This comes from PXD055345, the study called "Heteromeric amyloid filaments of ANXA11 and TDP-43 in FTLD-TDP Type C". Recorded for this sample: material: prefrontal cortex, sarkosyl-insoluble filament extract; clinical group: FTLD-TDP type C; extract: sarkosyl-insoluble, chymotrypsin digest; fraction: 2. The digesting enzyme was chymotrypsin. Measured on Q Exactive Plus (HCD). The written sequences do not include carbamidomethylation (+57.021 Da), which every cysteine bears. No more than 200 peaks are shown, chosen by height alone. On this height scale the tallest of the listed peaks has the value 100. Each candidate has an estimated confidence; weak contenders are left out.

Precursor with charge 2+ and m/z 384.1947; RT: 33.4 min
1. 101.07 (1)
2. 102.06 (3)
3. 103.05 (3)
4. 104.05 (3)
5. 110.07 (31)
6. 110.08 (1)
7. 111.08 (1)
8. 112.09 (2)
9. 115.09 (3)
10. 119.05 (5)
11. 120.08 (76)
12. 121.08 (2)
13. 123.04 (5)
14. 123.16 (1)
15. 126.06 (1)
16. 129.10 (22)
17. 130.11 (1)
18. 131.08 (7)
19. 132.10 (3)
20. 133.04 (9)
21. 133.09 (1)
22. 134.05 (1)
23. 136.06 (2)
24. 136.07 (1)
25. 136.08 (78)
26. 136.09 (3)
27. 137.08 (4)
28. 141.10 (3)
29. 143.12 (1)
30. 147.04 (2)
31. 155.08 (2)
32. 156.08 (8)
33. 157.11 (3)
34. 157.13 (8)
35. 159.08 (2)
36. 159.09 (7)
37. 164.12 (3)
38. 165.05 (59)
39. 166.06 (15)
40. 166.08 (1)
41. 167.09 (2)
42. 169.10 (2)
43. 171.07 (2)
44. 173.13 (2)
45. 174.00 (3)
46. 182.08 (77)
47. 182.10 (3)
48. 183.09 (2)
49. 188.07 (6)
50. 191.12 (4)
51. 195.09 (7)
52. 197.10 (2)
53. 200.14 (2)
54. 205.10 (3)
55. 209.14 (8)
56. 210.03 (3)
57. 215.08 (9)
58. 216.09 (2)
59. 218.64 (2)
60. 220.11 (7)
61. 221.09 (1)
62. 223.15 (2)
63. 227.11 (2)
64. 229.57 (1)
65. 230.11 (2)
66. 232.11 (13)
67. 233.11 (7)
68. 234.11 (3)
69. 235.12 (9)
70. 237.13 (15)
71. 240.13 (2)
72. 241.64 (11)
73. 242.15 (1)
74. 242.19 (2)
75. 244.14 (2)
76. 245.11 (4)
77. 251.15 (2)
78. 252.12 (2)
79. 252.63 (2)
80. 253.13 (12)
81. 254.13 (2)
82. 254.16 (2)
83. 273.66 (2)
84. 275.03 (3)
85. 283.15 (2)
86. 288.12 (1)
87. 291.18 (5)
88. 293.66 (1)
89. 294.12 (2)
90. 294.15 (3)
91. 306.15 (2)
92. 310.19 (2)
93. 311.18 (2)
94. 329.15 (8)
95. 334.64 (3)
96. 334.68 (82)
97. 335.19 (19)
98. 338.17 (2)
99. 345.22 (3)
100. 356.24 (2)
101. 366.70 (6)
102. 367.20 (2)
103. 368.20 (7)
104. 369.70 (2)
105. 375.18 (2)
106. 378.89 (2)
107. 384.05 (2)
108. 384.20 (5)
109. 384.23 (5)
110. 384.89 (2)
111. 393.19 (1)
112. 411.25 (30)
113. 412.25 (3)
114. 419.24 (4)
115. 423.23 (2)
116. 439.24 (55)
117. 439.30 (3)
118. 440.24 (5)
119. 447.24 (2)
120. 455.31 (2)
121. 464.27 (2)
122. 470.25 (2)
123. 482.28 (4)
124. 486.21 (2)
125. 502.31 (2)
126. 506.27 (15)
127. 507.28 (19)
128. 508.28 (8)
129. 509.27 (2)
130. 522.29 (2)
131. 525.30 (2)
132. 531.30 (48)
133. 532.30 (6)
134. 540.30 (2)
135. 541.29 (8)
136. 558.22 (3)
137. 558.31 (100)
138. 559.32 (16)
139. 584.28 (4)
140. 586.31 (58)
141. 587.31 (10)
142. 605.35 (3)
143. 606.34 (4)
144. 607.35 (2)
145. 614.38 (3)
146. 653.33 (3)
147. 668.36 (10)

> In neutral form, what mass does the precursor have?
Computed: 766.375 Da. Method: (m/z − 1.00728) × 2.

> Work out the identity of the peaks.
182.08 -> y1 +Y; 329.15 -> y2 +F; 254.16 -> b2 +RP; 311.18 -> b3 +G; 368.20 -> b4 +G; 439.24 -> b5 +A; 586.31 -> b6 +F; 293.66 -> b6 2+; 237.13 -> b2-NH3; 294.15 -> b3-NH3; 411.25 -> a5; 558.31 -> a6; 375.18 -> precursor-H2O 2+; 112.09 -> Imm-R-NH3; 120.08 -> Imm-F; 136.08 -> Imm-Y; 121.08 -> Imm-F 13C; 137.08 -> Imm-Y 13C; 183.09 -> y1 13C; 412.25 -> a5 13C; 440.24 -> b5 13C; 559.32 -> a6 13C; 587.31 -> b6 13C

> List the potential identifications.
RPGGAFY [high]

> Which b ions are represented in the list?
b2, b3, b4, b5 and b6.

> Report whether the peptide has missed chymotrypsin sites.
The peptide has 1, after F6.